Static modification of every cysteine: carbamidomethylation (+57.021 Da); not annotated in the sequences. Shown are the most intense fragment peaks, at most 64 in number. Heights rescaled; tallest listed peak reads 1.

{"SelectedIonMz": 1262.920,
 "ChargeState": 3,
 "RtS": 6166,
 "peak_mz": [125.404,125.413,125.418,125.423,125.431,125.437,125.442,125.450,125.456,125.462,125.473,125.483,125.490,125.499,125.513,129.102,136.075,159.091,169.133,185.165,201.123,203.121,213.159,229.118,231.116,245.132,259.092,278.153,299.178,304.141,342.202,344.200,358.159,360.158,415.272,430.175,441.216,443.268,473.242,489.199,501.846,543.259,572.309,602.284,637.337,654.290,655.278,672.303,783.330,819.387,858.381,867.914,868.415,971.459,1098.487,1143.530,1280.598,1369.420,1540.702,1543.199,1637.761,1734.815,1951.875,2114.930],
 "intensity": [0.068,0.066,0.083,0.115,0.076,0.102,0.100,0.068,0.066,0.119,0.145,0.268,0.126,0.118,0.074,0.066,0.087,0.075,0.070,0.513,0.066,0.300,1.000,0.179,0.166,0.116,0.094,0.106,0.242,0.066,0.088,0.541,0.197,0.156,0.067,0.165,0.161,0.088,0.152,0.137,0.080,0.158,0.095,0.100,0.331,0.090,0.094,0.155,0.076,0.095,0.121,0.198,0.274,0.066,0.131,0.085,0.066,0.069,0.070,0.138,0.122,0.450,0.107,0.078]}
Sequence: VLMVEEPSMNLEWLYGCPPPYHTFEEPVYMK picked at isotope +1
Match probability: 90%
Alternative assignments: -
Modifications: only the fixed ones | Chemical formula: C175H253N37O49S4 | Theoretical neutral mass: 3784.7326 Da | Backbone bonds with an ion: 15 of 30 | Species: Homo sapiens | Measured neutral mass: 3785.738 Da (M+1 peak) | Residues the ladder does not order: V1-L2, P7-L14, G16-C17, P20-Y21, T23-E26, P27-V28, M30-K31
Annotated peaks:
129.102 → y1-H2O
136.075 → immonium Y
159.091 → immonium W
185.165 → a2
201.123 → internal VE-CO
203.121 → internal MV-CO
213.159 → b2
229.118 → internal VE
231.116 → internal MV
245.132 → internal LM
259.092 → internal EE
278.153 → y2
344.200 → b3
358.159 → internal VEE
360.158 → internal MVE
415.272 → a4
430.175 → internal PSMN
441.216 → y3
443.268 → b4
473.242 → internal LMVE
489.199 → internal MVEE
543.259 → internal NLEW
572.309 → b5
637.337 → y5
672.303 → internal PSMNLE
819.387 → y13^2
867.914 → y14^2
868.415 → y14^2 13C
1143.530 → y9
1280.598 → y10
1540.702 → y12
1543.199 → y25^2
1637.761 → y13
1734.815 → y14
1951.875 → y16
2114.930 → y17

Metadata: Organism: Homo sapiens. Experimental condition: material: Burkitt lymphoma cells; extract: whole proteome; method: Q Exactive LC-MS/MS. The peptides come from proteins digested with trypsin. The peptide ions were fragmented by HCD.